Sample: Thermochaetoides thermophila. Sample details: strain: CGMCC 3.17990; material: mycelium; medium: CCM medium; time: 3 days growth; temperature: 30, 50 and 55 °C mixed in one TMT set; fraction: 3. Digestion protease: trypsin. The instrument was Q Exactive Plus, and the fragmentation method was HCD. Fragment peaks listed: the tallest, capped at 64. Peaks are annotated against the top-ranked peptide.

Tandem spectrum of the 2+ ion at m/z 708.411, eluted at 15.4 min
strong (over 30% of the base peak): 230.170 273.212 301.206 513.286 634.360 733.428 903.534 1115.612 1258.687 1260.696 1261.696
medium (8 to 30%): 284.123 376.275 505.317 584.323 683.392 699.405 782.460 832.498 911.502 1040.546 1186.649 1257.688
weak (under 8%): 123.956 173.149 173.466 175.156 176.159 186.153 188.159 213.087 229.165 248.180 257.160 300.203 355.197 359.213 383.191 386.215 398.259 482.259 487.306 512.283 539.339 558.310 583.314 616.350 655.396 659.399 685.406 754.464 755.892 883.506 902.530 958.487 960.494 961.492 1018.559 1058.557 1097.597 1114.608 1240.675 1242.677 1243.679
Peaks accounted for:
m/z 376.275: y1 +K(tmt)
m/z 505.317: y2 +E
m/z 634.360: y3 +E
m/z 733.428: y4 +V
m/z 832.498: y5 +V
m/z 903.534: y6 +A
m/z 1018.559: y7 +D
m/z 1115.612: y8 +P
m/z 558.310: y8++
m/z 301.206: b1 +(tmt)-A
m/z 398.259: b2 +P
m/z 513.286: b3 +D
m/z 584.323: b4 +A
m/z 683.392: b5 +V
m/z 782.460: b6 +V
m/z 911.502: b7 +E
m/z 1040.546: b8 +E
m/z 487.306: y2-H2O
m/z 616.350: y3-H2O
m/z 1097.597: y8-H2O
m/z 273.212: a1
m/z 655.396: a5
m/z 754.464: a6
m/z 883.506: a7
m/z 699.405: precursor-H2O++
m/z 213.087: PD internal
m/z 284.123: PDA internal
m/z 383.191: PDAV internal
m/z 482.259: PDAVV internal
m/z 230.170: intact tag
Match: (tmt)-APDAVVEEK(tmt) (prob. 99%)
Chemical formula: C57[13C]8H108N12[15N]2O20; Calculated mass: 1414.8073 Da; Matched intensity: 72%; Bonds covered: 8 of 8; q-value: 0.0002; From protein: Peroxisomal hydratase-dehydrogenase-epimerase (CTHT_0039010, G0S3V4); Protein positions: 778-786; Neutral mass: 1414.807 Da; Residues whose order the peaks leave open: none